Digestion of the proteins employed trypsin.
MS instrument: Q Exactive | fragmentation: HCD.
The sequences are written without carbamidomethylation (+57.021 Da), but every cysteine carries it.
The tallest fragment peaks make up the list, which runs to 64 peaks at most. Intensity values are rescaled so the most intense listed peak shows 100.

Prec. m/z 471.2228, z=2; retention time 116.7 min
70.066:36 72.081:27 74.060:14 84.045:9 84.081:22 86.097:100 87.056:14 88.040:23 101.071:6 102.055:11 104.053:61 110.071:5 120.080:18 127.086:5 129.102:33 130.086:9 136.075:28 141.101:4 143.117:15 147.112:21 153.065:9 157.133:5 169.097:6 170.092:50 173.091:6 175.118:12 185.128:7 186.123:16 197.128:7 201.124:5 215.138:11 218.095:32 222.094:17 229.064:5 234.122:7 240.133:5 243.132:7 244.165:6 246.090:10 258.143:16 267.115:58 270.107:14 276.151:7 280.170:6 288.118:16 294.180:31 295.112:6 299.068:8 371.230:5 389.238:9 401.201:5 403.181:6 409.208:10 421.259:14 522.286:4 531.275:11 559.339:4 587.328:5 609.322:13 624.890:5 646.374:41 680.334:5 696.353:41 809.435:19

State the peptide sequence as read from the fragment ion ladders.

Neutral mass 940.431 Da (precursor m/z 471.2228, 2+).

y ladder, read from the C-terminal end, beginning with water plus a proton (19.018):
y1 147.112: +128.094 = K
y2 294.180: +147.068 = F
y3 409.208: +115.028 = D
y4 522.286: +113.078 = L/I
y5 609.322: +87.036 = S
y6 696.353: +87.031 = S
Taking the last y ion from MH+ leaves 245.09 = maybe M + N; order not shown

The steps fix <gap 245.09>SSLDFK, where a mass stands for residues that they leave open. Read L as L or I.

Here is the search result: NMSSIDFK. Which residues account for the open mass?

245.09: NM, 245.083 by calculation
Total: 940.432 Da calculated, 940.431 Da from the precursor.

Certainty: 0.99
Peak identities:
m/z 84.08: immonium K-NH3
m/z 86.10: immonium L/I
m/z 87.06: a1
m/z 88.04: immonium D
m/z 104.05: immonium M
m/z 120.08: immonium F
m/z 129.10: y1-H2O
m/z 130.09: y1-NH3
m/z 147.11: y1
m/z 218.10: a2
m/z 229.06: b2-NH3
m/z 246.09: b2
m/z 294.18: y2
m/z 403.18: int SSID
m/z 409.21: y3
m/z 522.29: y4
m/z 609.32: y5
m/z 696.35: y6
Likely co-fragmented peptide: MYSGILEK (2+, m/z 470.74): b2 295.11, y3 389.24, y5 559.34, y6 646.37, y7 809.44